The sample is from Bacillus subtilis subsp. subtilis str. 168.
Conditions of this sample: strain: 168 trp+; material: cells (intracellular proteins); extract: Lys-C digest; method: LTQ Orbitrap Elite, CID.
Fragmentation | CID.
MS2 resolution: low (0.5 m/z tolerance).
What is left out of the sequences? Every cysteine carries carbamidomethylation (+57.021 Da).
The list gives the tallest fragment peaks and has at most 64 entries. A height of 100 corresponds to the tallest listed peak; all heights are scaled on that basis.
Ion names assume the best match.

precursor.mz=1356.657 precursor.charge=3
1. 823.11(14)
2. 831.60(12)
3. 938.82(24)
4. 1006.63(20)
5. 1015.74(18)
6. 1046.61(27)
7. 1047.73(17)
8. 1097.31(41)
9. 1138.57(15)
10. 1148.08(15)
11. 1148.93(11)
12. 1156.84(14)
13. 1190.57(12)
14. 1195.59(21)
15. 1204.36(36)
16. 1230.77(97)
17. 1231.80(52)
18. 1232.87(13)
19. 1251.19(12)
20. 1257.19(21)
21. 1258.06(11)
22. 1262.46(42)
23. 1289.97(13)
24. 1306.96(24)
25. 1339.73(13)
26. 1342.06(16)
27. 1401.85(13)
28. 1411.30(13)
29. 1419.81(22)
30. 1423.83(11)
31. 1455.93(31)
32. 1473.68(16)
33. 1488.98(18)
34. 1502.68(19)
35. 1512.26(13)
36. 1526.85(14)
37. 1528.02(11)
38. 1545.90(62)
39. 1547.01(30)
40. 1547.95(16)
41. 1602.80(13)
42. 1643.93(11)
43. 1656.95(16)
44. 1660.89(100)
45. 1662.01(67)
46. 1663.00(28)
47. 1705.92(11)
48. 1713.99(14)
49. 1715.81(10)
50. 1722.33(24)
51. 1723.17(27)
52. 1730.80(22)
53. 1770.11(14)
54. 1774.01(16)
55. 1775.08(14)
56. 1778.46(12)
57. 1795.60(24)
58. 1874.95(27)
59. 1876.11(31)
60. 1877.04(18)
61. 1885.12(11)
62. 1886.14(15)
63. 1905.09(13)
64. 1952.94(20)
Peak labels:
* 1046.61 = y9
* 1047.73 = y9 M+1
* 1148.08 = b20(2+)
* 1230.77 = y11
* 1231.80 = y11 M+1
* 1262.46 = b22(2+)
* 1419.81 = b25(2+)
* 1455.93 = b13
* 1473.68 = y26(2+)
* 1488.98 = y13
* 1526.85 = b14
* 1528.02 = b14 M+1
* 1545.90 = y14
* 1547.01 = y14 M+1
* 1660.89 = y15
* 1662.01 = y15 M+1
* 1730.80 = b31(2+)
* 1774.01 = y16
* 1775.08 = y16 M+1
* 1795.60 = b32(2+)
* 1874.95 = y17
* 1876.11 = y17 M+1
* 1885.12 = y33(2+)
Potential peptides:
1. GLEPVEPREDYGIAEN[Deamidated]FLYTLN[Deamidated]GEEPSPIEVEAFNK | medium, 75%
Observed mass: 4066.949 Da